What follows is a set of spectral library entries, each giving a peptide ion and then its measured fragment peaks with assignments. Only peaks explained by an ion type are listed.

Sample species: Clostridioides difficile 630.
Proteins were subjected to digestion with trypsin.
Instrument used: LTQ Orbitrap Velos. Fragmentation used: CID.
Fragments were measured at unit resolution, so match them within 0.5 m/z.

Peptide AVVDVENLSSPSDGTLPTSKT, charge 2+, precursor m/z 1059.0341
515.44 6 = y5-H2O
533.34 85 = y5
534.35 13 = y5 M+1
628.42 8 = y6-H2O
646.51 10 = y6
727.43 5 = b7
804.66 14 = y8
812.56 5 = a8
823.56 12 = b8-NH3
840.45 35 = b8
841.48 10 = b8 M+1
909.55 8 = b9-H2O
910.70 14 = b9-NH3
927.59 20 = b9
928.58 9 = b9 M+1
996.57 26 = b10-H2O
1014.59 27 = b10
1015.66 20 = b10 M+1
1085.70 10 = y11-H2O
1103.67 100 = y11
1104.63 50 = y11 M+1
1190.73 63 = y12
1191.79 28 = y12 M+1
1277.74 69 = y13
1278.84 30 = y13 M+1
1313.84 12 = b13
1314.86 9 = b13 M+1
1390.83 11 = y14
1504.93 11 = y15
1506.03 6 = y15 M+1
1566.92 42 = b16-H2O
1567.89 40 = b16-H2O M+1
1584.87 90 = b16
1585.96 72 = b16 M+1
1634.05 7 = y16
1635.02 5 = y16 M+1
1783.07 10 = b18
1784.06 5 = b18 M+1
Confidence: 99%